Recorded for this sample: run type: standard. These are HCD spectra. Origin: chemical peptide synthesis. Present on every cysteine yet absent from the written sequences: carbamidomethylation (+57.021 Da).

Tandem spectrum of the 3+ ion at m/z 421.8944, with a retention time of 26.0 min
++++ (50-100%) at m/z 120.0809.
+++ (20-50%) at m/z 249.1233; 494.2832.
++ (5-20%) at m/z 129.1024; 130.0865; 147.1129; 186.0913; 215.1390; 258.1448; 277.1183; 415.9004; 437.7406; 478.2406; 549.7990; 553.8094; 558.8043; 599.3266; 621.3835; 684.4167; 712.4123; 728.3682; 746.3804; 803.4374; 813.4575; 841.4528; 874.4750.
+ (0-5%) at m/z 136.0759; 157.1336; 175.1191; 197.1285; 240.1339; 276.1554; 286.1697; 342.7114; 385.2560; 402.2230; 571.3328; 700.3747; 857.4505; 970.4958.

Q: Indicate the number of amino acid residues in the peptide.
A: It has 11 residues.

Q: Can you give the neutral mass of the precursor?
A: It comes to 1262.661 Da, via (m/z − 1.00728) × 3.

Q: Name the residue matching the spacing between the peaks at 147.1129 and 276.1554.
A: The residue matching the gap of 129.0425 is glutamate (E), residue mass 129.0426.

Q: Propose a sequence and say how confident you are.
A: FEIASRNGLEK - 0.99

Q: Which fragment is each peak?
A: 147.11 y1; 276.16 y2; 803.44 y7; 402.22 y7++; 874.48 y8; 437.74 y8++; 494.28 y9++; 558.80 y10++; 277.12 b2; 129.10 y1-H2O; 130.09 y1-NH3; 258.14 y2-H2O; 857.45 y8-NH3; 549.80 y10-H2O++; 249.12 a2; 120.08 imm F